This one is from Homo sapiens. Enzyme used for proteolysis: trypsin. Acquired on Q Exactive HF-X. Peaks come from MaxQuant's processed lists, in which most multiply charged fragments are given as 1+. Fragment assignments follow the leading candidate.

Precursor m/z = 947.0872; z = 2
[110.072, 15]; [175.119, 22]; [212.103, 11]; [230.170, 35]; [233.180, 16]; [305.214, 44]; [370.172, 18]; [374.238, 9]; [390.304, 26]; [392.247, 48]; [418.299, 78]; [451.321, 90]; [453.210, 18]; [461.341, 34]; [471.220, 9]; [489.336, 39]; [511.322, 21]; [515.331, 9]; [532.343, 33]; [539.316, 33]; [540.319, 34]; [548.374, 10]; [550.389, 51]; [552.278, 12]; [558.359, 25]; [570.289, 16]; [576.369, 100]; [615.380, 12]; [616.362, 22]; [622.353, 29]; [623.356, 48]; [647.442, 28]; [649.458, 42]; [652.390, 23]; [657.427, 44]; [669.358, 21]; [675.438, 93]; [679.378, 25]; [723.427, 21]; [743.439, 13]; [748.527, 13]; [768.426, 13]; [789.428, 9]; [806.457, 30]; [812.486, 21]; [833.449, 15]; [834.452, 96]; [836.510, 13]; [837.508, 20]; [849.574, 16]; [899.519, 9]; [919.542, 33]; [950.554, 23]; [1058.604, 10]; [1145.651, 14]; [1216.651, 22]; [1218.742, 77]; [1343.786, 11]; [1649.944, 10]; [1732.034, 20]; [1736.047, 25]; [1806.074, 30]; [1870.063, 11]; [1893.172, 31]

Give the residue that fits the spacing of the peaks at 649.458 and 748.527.
The spacing of 99.069 matches valine (V), whose residue mass is 99.068.

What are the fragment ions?
451.321 [y1 +K[TMTpro]], 550.389 [y2 +V], 649.458 [y3 +V], 748.527 [y4 +V], 849.574 [y5 +T], 1218.742 [y9], 418.299 [b1 +[TMTpro]-L], 489.336 [b2 +A], 576.369 [b3 +S], 675.438 [b4 +V], 1145.651 [b9], 1343.786 [b11 +VV], 558.359 [b3-18], 657.427 [b4-18], 390.304 [a1], 461.341 [a2], 548.374 [a3], 647.442 [a4], 1893.172 [prec], 370.172 [PGSQ internal], 471.220 [PGSQT internal], 570.289 [PGSQTV internal], 305.214 [whole tag]

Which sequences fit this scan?
[TMTpro]-LASVPGSQTVVVK[TMTpro]
Confidence: 0.99
Other candidates: n/a

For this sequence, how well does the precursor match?
Using the theoretical m/z of 947.0869, one obtains an error of +0.3 ppm.